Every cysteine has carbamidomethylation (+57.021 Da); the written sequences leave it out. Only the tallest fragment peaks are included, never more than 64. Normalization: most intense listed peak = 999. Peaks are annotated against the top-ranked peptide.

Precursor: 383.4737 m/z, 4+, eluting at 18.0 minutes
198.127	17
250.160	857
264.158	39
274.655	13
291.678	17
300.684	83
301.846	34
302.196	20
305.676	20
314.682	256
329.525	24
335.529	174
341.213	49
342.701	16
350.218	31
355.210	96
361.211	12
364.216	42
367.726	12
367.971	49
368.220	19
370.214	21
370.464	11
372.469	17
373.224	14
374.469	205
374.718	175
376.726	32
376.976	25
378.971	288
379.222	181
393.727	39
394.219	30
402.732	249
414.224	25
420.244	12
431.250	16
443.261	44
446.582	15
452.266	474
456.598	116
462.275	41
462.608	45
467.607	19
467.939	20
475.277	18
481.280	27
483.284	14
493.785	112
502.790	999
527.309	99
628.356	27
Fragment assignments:
420.244  y4
274.655  y5(2+) +Q
402.732  y7(2+) +QK
452.266  y8(2+) +V
301.846  y8(3+)
502.790  y9(2+) +T
335.529  y9(3+)
373.224  y10(3+) +I
414.224  b3 +ARW
527.309  b4 +I
264.158  b4(2+)
628.356  b5 +T
314.682  b5(2+)
364.216  b6(2+) +V
481.280  b12(3+)
393.727  y7-H2O(2+)
394.219  y7-NH3(2+)
443.261  y8-H2O(2+)
493.785  y9-H2O(2+)
305.676  b5-H2O(2+)
355.210  b6-H2O(2+)
483.284  b8-H2O(2+)
378.971  precursor-H2O(4+)
379.222  precursor-NH3(4+)
Ranking:
1. ARWITVQKQTKTA: 99%
Elemental formula: C68H115N21O19
Bonds covered: 7 of 12
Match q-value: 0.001
Species: Chlamydomonas reinhardtii
Neutral mass: 1529.866 Da
Order taken from the database: A1-W3, Q7-K8, T10-T12

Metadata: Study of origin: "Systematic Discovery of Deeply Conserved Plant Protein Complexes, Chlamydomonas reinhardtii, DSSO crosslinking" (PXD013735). Derived from Chlamydomonas reinhardtii. The digestion used chymotrypsin. MS2 spectra: CID, acquired on Orbitrap Fusion Lumos.